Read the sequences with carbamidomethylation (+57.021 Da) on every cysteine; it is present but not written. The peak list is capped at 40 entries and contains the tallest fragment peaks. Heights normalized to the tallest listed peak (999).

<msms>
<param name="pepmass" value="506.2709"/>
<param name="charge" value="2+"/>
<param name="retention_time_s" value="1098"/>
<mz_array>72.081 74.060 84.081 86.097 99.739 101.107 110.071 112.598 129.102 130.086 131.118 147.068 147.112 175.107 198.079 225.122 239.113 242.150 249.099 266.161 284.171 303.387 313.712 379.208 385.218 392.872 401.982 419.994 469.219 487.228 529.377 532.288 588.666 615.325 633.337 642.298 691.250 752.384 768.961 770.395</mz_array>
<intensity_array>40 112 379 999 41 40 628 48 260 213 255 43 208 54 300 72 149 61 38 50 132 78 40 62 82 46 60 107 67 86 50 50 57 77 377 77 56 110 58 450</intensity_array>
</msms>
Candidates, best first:
* IQHTFTHK: 0.99
PTMs: none | Calculated mass: 1010.5298 Da | Intensity explained: 75% | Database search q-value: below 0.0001 | From protein: Ubiquitin carboxyl-terminal hydrolase 7 (A0A3Q0KIU5) | Residues: 184-191 | Measured neutral mass: 1010.527 Da | Order not fixed by the main ion series: I1-Q2
Ion assignments:
- imm. L/I, 86.097
- imm. H, 110.071
- y6, 770.395
- imm. K-NH3, 84.081
- y5, 633.337
- y1-H2O, 129.102
- y1-NH3, 130.086
- y1, 147.112
- int. HT, 239.113
- y2, 284.171
- imm. T, 74.060
- y6-H2O, 752.384
- int. HTFT, 487.228
- y3, 385.218
- y5-H2O, 615.325
- b2-NH3, 225.122
- b3, 379.208
- b2, 242.150
- y2-H2O, 266.161
- y4, 532.288
- imm. K, 101.107

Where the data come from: Sample from Schistosoma mansoni. Sample details: material: esophageal fragment of adult worm; time: adult, 45 days after mouse infection. The peptides come from proteins digested with trypsin. Analysis was carried out on Q Exactive HF.